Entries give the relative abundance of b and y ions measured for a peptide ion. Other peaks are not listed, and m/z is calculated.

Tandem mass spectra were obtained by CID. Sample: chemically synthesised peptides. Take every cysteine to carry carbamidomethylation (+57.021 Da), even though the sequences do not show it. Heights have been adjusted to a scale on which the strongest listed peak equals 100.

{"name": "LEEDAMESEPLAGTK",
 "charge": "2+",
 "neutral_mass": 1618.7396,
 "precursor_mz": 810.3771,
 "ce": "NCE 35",
 "peak_list": {"243.134": [4.6, "b2"],"248.160": [1.5, "y2"],"305.182": [11.5, "y3"],"358.203": [2.8, "y7(2+)"],"372.177": [6.9, "b3"],"376.219": [8.6, "y4"],"466.240": [1.6, "y9(2+)"],"487.203": [9.1, "b4"],"489.303": [2.9, "y5"],"558.241": [24.5, "b5"],"567.279": [1.7, "y11(2+)"],"586.356": [91.3, "y6"],"689.281": [47.9, "b6"],"689.314": [47.9, "y13(2+)"],"715.398": [34.1, "y7"],"753.835": [6.1, "y14(2+)"],"802.430": [100.0, "y8"],"818.324": [7.0, "b7"],"905.356": [17.5, "b8"],"931.473": [81.2, "y9"],"1034.398": [28.7, "b9"],"1062.514": [61.2, "y10"],"1131.451": [3.2, "b10"],"1133.551": [19.6, "y11"],"1244.535": [8.3, "b11"],"1248.578": [18.7, "y12"],"1315.572": [19.6, "b12"],"1372.594": [2.5, "b13"],"1377.620": [11.5, "y13"],"1473.641": [8.8, "b14"],"1506.663": [0.4, "y14"]}}

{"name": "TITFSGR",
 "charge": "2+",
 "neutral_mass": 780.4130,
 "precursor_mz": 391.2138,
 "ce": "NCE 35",
 "peak_list": {"175.119": [0.2, "y1"],"215.139": [36.3, "b2"],"232.140": [0.9, "y2"],"233.624": [0.1, "y4(2+)"],"284.148": [1.9, "y5(2+)"],"316.187": [4.7, "b3"],"319.172": [2.2, "y3"],"340.690": [0.2, "y6(2+)"],"463.255": [0.6, "b4"],"466.241": [7.3, "y4"],"550.287": [0.3, "b5"],"567.289": [100.0, "y5"],"607.309": [0.1, "b6"],"680.373": [0.3, "y6"]}}

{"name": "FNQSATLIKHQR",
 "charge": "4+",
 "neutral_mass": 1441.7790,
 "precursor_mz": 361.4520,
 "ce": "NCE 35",
 "peak_list": {"147.417": [4.7, "y3(3+)"],"152.092": [0.5, "y2(2+)"],"175.119": [10.0, "y1"],"190.115": [0.9, "y4(3+)"],"220.622": [11.9, "y3(2+)"],"227.810": [2.5, "y5(3+)"],"262.119": [21.1, "b2"],"265.505": [29.8, "y6(3+)"],"284.669": [6.0, "y4(2+)"],"299.187": [45.1, "y7(3+)"],"303.178": [16.6, "y2"],"322.866": [25.2, "y8(3+)"],"341.211": [77.1, "y5(2+)"],"380.877": [7.9, "b10(3+)"],"390.177": [6.2, "b3"],"394.563": [32.3, "y10(3+)"],"397.753": [55.8, "y6(2+)"],"423.563": [6.4, "b11(3+)"],"432.577": [10.9, "y11(3+)"],"440.236": [10.8, "y3"],"448.277": [100.0, "y7(2+)"],"477.209": [25.4, "b4"],"483.796": [18.4, "y8(2+)"],"502.282": [3.8, "b9(2+)"],"527.312": [3.8, "y9(2+)"],"548.246": [10.0, "b5"],"568.331": [1.8, "y4"],"591.341": [0.7, "y10(2+)"],"648.363": [0.4, "y11(2+)"],"649.294": [3.2, "b6"],"681.415": [0.5, "y5"],"762.378": [0.1, "b7"],"794.500": [0.1, "y6"],"875.462": [0.1, "b8"]}}

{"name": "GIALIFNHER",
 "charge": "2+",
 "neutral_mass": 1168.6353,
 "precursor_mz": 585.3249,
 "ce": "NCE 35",
 "peak_list": {"171.113": [3.0, "b2"],"175.119": [2.0, "y1"],"242.150": [24.5, "b3"],"304.162": [6.9, "y2"],"355.234": [26.1, "b4"],"408.212": [11.3, "y6(2+)"],"441.220": [12.1, "y3"],"464.754": [28.6, "y7(2+)"],"468.318": [9.6, "b5"],"498.269": [0.1, "b9(2+)"],"500.272": [53.0, "y8(2+)"],"555.263": [25.1, "y4"],"556.814": [6.9, "y9(2+)"],"615.386": [3.5, "b6"],"702.332": [100.0, "y5"],"729.429": [0.6, "b7"],"815.416": [58.2, "y6"],"866.488": [6.7, "b8"],"928.500": [11.7, "y7"],"995.531": [6.4, "b9"],"999.537": [10.7, "y8"],"1112.621": [0.1, "y9"]}}

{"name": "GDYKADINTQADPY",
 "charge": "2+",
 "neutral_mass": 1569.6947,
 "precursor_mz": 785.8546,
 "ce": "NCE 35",
 "peak_list": {"279.134": [44.2, "y2"],"336.119": [0.4, "b3"],"382.185": [0.3, "b7(2+)"],"394.161": [11.2, "y3"],"439.206": [0.1, "b8(2+)"],"464.214": [1.7, "b4"],"465.198": [2.6, "y4"],"489.730": [0.3, "b9(2+)"],"535.251": [3.7, "b5"],"553.759": [0.8, "b10(2+)"],"589.278": [0.9, "b11(2+)"],"593.257": [6.3, "y5"],"618.299": [0.2, "y11(2+)"],"646.791": [3.5, "b12(2+)"],"650.278": [7.9, "b6"],"694.304": [13.7, "y6"],"695.318": [11.0, "b13(2+)"],"699.830": [8.3, "y12(2+)"],"757.344": [1.2, "y13(2+)"],"763.362": [36.6, "b7"],"808.347": [17.8, "y7"],"877.405": [9.2, "b8"],"921.431": [5.9, "y8"],"978.453": [9.1, "b9"],"1036.458": [2.9, "y9"],"1106.511": [13.9, "b10"],"1107.495": [11.3, "y10"],"1177.548": [21.8, "b11"],"1235.590": [1.2, "y11"],"1292.575": [100.0, "b12"],"1389.628": [0.1, "b13"],"1398.654": [0.1, "y12"]}}

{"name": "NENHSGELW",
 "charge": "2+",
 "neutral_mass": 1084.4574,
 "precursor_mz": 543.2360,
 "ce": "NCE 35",
 "peak_list": {"205.097": [38.8, "y1"],"244.093": [2.7, "b2"],"248.101": [0.1, "b4(2+)"],"318.181": [16.8, "y2"],"320.128": [0.2, "b6(2+)"],"358.136": [0.5, "b3"],"384.649": [1.0, "b7(2+)"],"441.191": [9.5, "b8(2+)"],"447.224": [1.2, "y3"],"486.215": [2.4, "y8(2+)"],"495.195": [4.9, "b4"],"504.245": [1.5, "y4"],"582.227": [1.7, "b5"],"591.277": [2.8, "y5"],"639.248": [2.9, "b6"],"728.336": [1.3, "y6"],"768.291": [25.1, "b7"],"842.379": [7.7, "y7"],"881.375": [100.0, "b8"],"971.422": [0.3, "y8"]}}